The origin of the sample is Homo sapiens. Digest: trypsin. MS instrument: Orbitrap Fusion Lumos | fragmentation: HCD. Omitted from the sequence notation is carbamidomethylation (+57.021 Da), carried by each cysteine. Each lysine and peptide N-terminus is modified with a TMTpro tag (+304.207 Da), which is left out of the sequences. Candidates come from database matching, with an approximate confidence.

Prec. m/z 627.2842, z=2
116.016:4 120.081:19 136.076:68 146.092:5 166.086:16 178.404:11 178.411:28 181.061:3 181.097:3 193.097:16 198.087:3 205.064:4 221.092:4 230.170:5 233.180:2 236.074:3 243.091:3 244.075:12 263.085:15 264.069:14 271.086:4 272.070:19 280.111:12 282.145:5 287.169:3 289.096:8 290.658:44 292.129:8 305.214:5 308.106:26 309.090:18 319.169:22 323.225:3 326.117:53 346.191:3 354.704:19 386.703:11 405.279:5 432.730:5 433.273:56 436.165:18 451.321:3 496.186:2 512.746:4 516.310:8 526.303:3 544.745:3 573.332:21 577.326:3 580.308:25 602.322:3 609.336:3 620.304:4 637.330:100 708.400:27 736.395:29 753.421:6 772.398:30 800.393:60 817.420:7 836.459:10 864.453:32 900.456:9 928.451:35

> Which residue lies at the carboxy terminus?
F, that is, phenylalanine.

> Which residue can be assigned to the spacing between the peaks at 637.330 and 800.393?
That is a gap of 163.063, so it matches tyrosine (Y) (residue mass 163.063).

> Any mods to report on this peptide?
Yes, it carries oxidation on M2.

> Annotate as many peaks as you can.
120.081 imm F; 136.076 imm Y; 166.086 y1; 193.097 GY-28 internal; 205.064 M[Oxidation]G internal; 221.092 GY internal; 289.096 QC internal; 292.129 YQ internal; 305.214 whole tag; 308.106 y2-18; 326.117 y2; 405.279 a1; 433.273 b1; 436.165 y3-18; 496.186 M[Oxidation]GYQ internal; 516.310 b2-64; 573.332 b3-64; 580.308 b2; 609.336 a3; 620.304 b3-17; 637.330 b3; 736.395 b4-64; 772.398 a4; 800.393 b4; 864.453 b5-64; 900.456 a5; 928.451 b5

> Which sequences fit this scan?
QM[Oxidation]GYQCF - confident, 99%

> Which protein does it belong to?
Eukaryotic translation initiation factor 3 subunit I (EIF3I, Q13347), residues 115 to 121.

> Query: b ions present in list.
b1, b2, b3, b4 and b5.